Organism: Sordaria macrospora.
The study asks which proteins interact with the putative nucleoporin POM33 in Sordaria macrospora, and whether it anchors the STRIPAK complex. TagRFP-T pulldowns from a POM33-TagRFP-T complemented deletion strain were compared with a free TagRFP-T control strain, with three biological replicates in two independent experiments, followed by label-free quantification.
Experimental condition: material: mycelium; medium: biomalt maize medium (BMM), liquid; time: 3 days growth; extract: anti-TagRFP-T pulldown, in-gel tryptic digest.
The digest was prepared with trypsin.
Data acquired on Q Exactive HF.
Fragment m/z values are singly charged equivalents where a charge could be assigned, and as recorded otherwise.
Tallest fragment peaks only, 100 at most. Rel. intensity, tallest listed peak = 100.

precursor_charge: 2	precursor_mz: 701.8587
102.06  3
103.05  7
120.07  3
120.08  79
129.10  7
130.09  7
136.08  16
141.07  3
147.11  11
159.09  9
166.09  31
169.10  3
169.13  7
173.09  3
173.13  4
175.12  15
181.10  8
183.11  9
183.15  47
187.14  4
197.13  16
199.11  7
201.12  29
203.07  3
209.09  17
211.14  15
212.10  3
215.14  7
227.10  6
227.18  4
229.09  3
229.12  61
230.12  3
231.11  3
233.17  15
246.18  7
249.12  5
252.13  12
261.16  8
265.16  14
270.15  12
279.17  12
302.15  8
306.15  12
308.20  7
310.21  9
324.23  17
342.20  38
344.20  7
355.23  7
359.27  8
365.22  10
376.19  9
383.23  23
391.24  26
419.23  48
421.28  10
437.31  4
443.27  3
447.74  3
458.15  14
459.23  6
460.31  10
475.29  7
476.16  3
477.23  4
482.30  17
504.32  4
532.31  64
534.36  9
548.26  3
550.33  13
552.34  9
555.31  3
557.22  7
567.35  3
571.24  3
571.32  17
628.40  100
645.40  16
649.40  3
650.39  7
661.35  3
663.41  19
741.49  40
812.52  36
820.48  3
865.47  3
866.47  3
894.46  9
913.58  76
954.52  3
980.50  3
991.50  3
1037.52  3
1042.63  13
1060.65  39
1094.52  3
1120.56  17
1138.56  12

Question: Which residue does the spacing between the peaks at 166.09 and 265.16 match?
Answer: The residue mass of valine (V) is 99.07, which matches the gap of 99.07.

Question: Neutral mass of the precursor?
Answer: 1401.703 Da, found by subtracting 1.00728 from the m/z and multiplying the difference by 2.

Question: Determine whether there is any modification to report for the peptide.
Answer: None.

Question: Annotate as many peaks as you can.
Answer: y1 166.09, y2 265.16, b2 227.10, b5 550.33, b6 663.41, b8 865.47, b9 980.50, b10 1037.52, b11 1138.56, b2-H2O 209.09, b3-H2O 306.15, b4-H2O 419.23, b5-H2O 532.31, b6-H2O 645.40, b11-H2O 1120.56, a1 102.06, a2 199.11, int. PPI 308.20, int. PIL 324.23, int. LID 342.20, int. PPIL 421.28, int. PILI 437.31, int. PPILI 534.36, int. PILID 552.34, int. PPILID 649.40, F immonium 120.08, b8 13C 866.47

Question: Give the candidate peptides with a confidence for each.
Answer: EPPILIDSDGTVF
Chance of being right: 99%